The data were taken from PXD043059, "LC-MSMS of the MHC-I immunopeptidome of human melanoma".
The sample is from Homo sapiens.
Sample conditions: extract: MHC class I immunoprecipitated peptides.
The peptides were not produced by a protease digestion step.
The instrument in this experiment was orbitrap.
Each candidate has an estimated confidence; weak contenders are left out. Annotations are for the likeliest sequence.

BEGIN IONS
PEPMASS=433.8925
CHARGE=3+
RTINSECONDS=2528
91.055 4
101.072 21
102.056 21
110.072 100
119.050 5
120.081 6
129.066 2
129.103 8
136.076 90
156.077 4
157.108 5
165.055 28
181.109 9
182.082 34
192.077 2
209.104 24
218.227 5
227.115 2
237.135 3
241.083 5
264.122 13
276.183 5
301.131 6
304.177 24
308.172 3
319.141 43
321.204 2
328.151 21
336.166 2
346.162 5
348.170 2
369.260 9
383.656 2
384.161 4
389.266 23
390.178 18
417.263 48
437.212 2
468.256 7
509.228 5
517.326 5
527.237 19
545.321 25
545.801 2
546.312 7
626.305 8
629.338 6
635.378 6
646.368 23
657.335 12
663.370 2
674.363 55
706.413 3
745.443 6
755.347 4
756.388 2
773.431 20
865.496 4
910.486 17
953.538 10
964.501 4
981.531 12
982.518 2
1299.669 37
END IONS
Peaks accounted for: 182.082 -> y1 | 319.141 -> y2 | 390.178 -> y3 | 527.237 -> y4 | 264.122 -> y4^2+ | 626.305 -> y5 | 755.347 -> y6 | 304.177 -> b2 | 417.263 -> b3 | 545.321 -> b4 | 674.363 -> b5 | 773.431 -> b6 | 910.486 -> b7 | 981.531 -> b8 | 301.131 -> y2-18 | 509.228 -> y4-18 | 657.335 -> b5-17 | 964.501 -> b8-17 | 276.183 -> a2 | 389.266 -> a3 | 517.326 -> a4 | 646.368 -> a5 | 953.538 -> a8 | 1299.669 -> p | 181.109 -> internal HA-28 | 209.104 -> internal HA | 237.135 -> internal VH | 308.172 -> internal VHA | 346.162 -> internal HAH | 437.212 -> internal EVHA | 101.072 -> Q immonium | 102.056 -> E immonium | 110.072 -> H immonium | 120.081 -> F immonium | 136.076 -> Y immonium
Best hit: RFIQEVHAHY, confident, 99%
Formula: C60H86N18O15 | Bonds covered: 8 of 9 | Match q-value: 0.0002 | Measured neutral mass: 1298.656 Da | Stretches of unproven order: R1-F2